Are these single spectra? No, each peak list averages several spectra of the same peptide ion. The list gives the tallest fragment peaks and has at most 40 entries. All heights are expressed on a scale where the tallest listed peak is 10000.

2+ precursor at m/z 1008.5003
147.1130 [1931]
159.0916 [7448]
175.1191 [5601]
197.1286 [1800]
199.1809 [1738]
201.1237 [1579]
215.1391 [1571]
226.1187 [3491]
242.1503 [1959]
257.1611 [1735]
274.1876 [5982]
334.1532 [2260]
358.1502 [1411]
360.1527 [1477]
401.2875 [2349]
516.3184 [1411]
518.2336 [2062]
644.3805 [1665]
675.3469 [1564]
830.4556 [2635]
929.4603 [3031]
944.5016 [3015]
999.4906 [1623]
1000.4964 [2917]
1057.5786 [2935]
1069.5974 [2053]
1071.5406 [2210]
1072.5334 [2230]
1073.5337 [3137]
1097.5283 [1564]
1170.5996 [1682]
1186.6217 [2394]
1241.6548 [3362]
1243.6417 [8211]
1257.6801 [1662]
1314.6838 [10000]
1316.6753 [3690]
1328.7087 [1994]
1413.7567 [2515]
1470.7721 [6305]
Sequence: TSNGWGVAGELNWQDLLR, probability 0.99
Modifications: none
Bond coverage: 13 of 17
Source protein: Glycerophosphodiester phosphodiesterase, cytoplasmic (ugpQ, P10908)
Species: Escherichia coli
Annotated peaks:
175.1191 y1 +R
401.2875 y3 +LL
516.3184 y4 +D
644.3805 y5 +Q
830.4556 y6 +W
944.5016 y7 +N
1057.5786 y8 +L
1186.6217 y9 +E
1243.6417 y10 +G
1314.6838 y11 +A
1413.7567 y12 +V
1470.7721 y13 +G
360.1527 b4
999.4906 precursor-H2O^2
358.1502 int(NGW)
159.0916 imm(W)

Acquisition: The biological material was derived from Escherichia coli. Fragmentation | HCD.